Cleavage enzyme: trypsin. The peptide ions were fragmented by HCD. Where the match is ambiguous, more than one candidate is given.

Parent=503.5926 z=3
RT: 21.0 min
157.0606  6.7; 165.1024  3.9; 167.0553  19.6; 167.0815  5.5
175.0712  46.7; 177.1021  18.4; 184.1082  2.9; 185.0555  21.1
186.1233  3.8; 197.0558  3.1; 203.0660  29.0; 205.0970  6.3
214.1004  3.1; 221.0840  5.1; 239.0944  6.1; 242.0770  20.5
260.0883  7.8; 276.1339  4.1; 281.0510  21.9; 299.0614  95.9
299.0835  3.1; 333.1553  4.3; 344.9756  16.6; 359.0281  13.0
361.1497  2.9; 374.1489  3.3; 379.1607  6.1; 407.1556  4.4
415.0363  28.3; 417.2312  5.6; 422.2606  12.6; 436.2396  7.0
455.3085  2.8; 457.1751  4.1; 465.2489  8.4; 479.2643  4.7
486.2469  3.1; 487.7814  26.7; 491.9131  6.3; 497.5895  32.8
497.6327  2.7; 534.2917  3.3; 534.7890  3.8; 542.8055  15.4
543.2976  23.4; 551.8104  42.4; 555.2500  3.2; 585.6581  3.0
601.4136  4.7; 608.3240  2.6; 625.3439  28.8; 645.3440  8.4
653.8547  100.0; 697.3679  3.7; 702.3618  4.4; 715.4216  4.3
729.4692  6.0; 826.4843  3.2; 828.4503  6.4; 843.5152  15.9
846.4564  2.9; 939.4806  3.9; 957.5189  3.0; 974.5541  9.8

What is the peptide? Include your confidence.
DSGFQMNQLRGKK [near certain, 99%]

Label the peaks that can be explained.
  175.0712 a(2)+
  177.1021 internal-GF-CO
  185.0555 b(2)-H2O+
  186.1233 internal-GK
  203.0660 b(2)+
  205.0970 internal-GF
  242.0770 b(3)-H2O+
  260.0883 b(3)+
  276.1339 internal-FQ
  333.1553 internal-GFQ
  374.1489 internal-QMN
  379.1607 a(4)+
  407.1556 b(4)+
  417.2312 y(10)+++
  422.2606 y(7)++
  436.2396 y(11)+++
  455.3085 internal-LRGK
  465.2489 y(12)+++
  479.2643 y(8)-NH3++
  487.7814 y(8)++
  497.5895 prec-H2O+++
  543.2976 y(9)-NH3++
  551.8104 y(9)++
  601.4136 y(5)+
  625.3439 y(10)++
  645.3440 y(11)-NH3++
  653.8547 y(11)++
  697.3679 y(12)++
  729.4692 y(6)+
  826.4843 y(7)-NH3+
  843.5152 y(7)+
  974.5541 y(8)+